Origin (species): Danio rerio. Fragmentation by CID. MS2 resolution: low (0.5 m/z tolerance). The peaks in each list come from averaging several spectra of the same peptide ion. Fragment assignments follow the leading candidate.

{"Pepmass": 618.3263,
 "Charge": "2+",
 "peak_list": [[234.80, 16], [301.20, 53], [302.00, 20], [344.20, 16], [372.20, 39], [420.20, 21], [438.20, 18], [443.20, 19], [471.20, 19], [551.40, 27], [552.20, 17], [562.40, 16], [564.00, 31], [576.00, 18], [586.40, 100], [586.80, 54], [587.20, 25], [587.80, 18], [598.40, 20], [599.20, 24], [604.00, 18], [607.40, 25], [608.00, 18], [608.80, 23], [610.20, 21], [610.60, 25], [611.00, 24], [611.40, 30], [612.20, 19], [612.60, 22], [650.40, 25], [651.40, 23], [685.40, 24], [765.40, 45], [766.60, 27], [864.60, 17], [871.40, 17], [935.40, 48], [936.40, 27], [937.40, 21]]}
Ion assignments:
| m/z | ion |
|---|---|
| 301.20 | y3 |
| 438.20 | y4 |
| 551.40 | y5 |
| 650.40 | y6 |
| 765.40 | y7 |
| 864.60 | y8 |
| 372.20 | b3 |
| 471.20 | b4 |
| 586.40 | b5 |
| 685.40 | b6 |
| 935.40 | b8 |
| 420.20 | y4-18 |
| 344.20 | a3 |
| 443.20 | a4 |
| 766.60 | y7 M+1 |
| 936.40 | b8 M+1 |
Sequence: Q[-17.0265]M[+15.9949]IVDVLHPGK
How sure: very high, 99%
PTMs: cyclisation to pyroglutamate on Q1 and oxidation on M2
Cleavages seen: 6 of 10